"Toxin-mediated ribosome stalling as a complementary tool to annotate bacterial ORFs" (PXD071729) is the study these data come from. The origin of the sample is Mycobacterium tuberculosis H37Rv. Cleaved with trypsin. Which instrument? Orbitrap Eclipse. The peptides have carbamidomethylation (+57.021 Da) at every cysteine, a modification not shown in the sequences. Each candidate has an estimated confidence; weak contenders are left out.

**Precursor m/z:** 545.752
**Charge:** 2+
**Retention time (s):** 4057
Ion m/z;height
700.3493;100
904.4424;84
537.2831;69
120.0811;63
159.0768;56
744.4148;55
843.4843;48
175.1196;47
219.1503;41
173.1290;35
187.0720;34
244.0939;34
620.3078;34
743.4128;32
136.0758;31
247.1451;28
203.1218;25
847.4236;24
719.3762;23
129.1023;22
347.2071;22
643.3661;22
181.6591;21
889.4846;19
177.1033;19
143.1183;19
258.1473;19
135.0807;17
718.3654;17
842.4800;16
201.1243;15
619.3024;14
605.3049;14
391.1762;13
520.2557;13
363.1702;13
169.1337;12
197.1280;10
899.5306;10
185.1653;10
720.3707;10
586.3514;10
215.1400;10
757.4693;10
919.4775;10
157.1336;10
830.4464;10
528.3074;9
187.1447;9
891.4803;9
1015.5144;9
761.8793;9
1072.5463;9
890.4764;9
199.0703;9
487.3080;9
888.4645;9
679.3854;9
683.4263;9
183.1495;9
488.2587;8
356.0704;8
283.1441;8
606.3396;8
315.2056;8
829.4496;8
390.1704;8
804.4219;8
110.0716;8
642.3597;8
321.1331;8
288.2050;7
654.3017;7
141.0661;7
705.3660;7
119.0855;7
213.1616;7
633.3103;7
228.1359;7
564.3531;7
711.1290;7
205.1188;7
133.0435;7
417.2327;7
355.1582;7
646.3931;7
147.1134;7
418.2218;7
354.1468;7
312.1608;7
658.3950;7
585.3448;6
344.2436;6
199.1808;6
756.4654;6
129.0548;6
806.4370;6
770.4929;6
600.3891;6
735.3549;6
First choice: DAGFYW[Trp->Kynurenin]ATR [0.90]
Modifications: oxidation to kynurenine on W6
Elemental formula: C50H67N13O15
Monoisotopic mass: 1089.4880 Da
Bonds covered: 6 of 8
Protein: DNA-directed RNA polymerase subunit beta' (rpoC, P9WGY7)
Protein's organism: Mycobacterium tuberculosis
Precursor neutral mass: 1089.489 Da
Order taken from the database: D1-A2, A7-T8
Annotated peaks: 120.0811 immonium F | 136.0758 immonium Y | 159.0768 a2 | 175.1196 y1 | 187.0720 b2 | 244.0939 b3 | 347.2071 y3 | 363.1702 internal W[Trp->Kynurenin]AT | 520.2557 y4-NH3 | 537.2831 y4 | 700.3493 y5 | 847.4236 y6 | 904.4424 y7